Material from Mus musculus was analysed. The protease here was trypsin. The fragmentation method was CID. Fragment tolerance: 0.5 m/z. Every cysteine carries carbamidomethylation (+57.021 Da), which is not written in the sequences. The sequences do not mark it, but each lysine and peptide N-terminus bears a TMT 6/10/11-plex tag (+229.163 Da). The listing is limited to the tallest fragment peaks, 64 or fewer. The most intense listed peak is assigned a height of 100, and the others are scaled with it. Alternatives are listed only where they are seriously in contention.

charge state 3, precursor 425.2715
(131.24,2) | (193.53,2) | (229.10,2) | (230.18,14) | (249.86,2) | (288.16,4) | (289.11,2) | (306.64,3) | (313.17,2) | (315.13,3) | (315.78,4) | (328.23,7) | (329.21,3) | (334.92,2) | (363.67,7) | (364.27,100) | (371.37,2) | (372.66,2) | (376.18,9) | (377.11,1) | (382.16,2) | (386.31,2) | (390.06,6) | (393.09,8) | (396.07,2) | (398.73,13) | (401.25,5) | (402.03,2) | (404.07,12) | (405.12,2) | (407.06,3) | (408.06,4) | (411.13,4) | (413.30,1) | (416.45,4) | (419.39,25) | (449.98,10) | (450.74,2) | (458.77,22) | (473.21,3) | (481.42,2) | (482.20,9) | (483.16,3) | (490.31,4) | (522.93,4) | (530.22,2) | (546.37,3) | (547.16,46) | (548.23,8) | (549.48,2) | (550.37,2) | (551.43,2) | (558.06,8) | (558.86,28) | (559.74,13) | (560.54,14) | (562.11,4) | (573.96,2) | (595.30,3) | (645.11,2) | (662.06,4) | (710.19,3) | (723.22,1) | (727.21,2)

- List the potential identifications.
  RILDGNK
Estimated confidence: 0.99
Runners-up: -

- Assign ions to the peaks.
  b4++ (364.27), y3 (547.16), parent-H2O+++ (419.39), b6++ (449.98), b2-NH3 (482.20), y1 (376.18), y3 isotope (548.23), y2 (490.31), y2-NH3 (473.21), b2-NH3 isotope (483.16), b3-NH3 (595.30), y1 isotope (377.11)

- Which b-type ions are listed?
  b4 and b6.

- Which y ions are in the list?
  y1, y2 and y3.